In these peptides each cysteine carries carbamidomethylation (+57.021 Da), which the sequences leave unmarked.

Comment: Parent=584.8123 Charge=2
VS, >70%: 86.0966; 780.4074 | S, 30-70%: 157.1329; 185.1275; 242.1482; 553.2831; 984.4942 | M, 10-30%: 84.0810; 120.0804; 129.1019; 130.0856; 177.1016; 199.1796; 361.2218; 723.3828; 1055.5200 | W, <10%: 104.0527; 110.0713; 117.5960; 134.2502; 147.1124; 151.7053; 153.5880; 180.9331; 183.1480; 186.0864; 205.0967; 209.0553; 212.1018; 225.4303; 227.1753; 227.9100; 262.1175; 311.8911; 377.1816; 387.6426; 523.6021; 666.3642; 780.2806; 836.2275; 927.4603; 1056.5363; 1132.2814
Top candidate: IAGGRYTFAGR, strong
Modified residues: none
Formula: C52H81N17O14
Theoretical neutral mass: 1167.6149 Da
Precursor mass error: -4.1 ppm
Bond coverage: 3 of 10
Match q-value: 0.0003
Species: Nitrospira moscoviensis
Annotation:
y9	984.49
y10	1055.52
b2	185.13
b3	242.15
a2	157.13
internal AGG	186.09
internal TFAG	377.18
imm. L/I	86.10
imm. F	120.08

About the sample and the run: The sample under study is from Nitrospira moscoviensis. Recorded for this sample: run type: fraction series; strain: M-1; genome: NZ_CP011801.1; material: cells; medium: NOB mineral salts medium with nitrite; setting: membrane bioreactor, steady state; extract: soluble protein fraction, high pH reversed-phase fractionated; fraction: high pH fraction 7. The sample was digested using trypsin. The mass spectrometer was Q Exactive.